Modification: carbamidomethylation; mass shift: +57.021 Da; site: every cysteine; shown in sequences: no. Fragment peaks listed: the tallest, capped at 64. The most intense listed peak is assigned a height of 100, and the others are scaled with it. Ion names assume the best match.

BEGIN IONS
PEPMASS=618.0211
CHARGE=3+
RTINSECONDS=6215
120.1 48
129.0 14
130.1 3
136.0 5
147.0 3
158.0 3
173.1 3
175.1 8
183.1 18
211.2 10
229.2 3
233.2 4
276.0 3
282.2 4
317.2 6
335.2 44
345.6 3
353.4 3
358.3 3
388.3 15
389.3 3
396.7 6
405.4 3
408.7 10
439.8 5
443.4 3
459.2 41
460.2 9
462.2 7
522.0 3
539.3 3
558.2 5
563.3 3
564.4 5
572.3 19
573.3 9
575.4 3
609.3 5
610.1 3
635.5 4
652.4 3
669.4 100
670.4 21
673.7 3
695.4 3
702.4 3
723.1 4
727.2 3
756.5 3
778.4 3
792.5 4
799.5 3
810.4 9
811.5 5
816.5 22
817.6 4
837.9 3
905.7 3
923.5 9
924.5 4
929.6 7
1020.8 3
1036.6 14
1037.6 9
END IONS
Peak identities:
| m/z | ion |
|---|---|
| 175.1 | y1 +R |
| 317.2 | y3 +AA |
| 388.3 | y4 +A |
| 459.2 | y5 +A |
| 572.3 | y6 +L |
| 669.4 | y7 +P |
| 335.2 | y7 2+ |
| 816.5 | y8 +F |
| 408.7 | y8 2+ |
| 929.6 | y9 +L |
| 522.0 | y10 2+ +L |
| 609.3 | b5 |
| 810.4 | b7 +NS |
| 923.5 | b8 +L |
| 1036.6 | b9 +L |
| 652.4 | y7-NH3 |
| 799.5 | y8-NH3 |
| 282.2 | b3-NH3 |
| 792.5 | b7-H2O |
| 120.1 | imm F |
| 136.0 | imm Y |
| 389.3 | y4 13C |
| 460.2 | y5 13C |
| 573.3 | y6 13C |
| 670.4 | y7 13C |
| 811.5 | b7 13C |
| 817.6 | y8 13C |
| 924.5 | b8 13C |
| 1037.6 | b9 13C |
Putative peptide: KLGYFNSLLFPLAAAAR (confidence 99%)
Modifications: none; Chemical formula: C89H138N22O21; Calculated monoisotopic mass: 1851.0407 Da; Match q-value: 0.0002; Protein match: Class I SAM-dependent methyltransferase (N4G62_10395, A0ABU5LR85)

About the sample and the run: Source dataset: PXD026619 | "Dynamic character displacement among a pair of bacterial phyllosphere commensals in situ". Organisms in this study: Rhizobium sp. Leaf68 and Sphingomonas sp. Leaf257. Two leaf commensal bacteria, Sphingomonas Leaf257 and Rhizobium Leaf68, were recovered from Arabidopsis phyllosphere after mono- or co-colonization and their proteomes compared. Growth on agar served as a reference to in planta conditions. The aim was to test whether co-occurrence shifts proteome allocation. The peptides result from digestion with trypsin. The fragmentation method was HCD, and the measurements were made on Orbitrap Fusion. Fragment tolerance: 0.5 m/z.